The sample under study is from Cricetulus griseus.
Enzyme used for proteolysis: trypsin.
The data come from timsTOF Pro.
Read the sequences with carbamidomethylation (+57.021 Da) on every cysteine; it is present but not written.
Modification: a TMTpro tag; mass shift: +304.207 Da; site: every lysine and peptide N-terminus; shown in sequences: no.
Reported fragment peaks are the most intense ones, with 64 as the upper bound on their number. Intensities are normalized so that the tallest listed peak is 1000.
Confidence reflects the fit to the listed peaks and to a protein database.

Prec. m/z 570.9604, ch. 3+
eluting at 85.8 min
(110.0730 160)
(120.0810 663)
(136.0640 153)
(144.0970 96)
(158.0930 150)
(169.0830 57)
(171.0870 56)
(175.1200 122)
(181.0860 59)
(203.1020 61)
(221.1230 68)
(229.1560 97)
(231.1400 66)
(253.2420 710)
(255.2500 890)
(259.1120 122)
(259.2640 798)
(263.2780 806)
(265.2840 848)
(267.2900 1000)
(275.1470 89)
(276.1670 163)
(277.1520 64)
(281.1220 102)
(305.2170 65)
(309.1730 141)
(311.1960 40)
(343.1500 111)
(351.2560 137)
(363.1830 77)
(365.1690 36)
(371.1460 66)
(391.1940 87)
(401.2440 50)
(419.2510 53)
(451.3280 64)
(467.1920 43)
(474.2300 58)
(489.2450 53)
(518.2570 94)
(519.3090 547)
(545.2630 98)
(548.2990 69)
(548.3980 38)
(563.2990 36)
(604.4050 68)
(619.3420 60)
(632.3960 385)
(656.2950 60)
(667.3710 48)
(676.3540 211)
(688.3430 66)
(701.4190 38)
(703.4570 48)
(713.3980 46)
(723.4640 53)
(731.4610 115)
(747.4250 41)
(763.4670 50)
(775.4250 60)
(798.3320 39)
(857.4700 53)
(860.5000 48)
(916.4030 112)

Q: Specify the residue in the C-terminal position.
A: It is arginine (R).

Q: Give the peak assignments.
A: 158.0930 [y1-NH3+], 175.1200 [y1+], 276.1670 [y2+], 305.2170 [tag ion], 391.1940 [y3+], 474.2300 [y4-CH4SO+], 519.3090 [b2+], 604.4050 [a3+], 632.3960 [b3+], 731.4610 [b4+], 860.5000 [b5+]

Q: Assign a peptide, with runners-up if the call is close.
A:
- VDIVENQAM(ox)DTR 99%

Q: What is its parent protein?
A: Glutathione S-transferase Mu 4 (H671_1g2857, A0A061IJC4), residues 355 to 366 (not unique: other genes encoding it, 2).

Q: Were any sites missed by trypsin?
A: Missed sites: 0.

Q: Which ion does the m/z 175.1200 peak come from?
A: Assignment for m/z 175.1200: y1+, i.e. the last residue (R), charge 1+.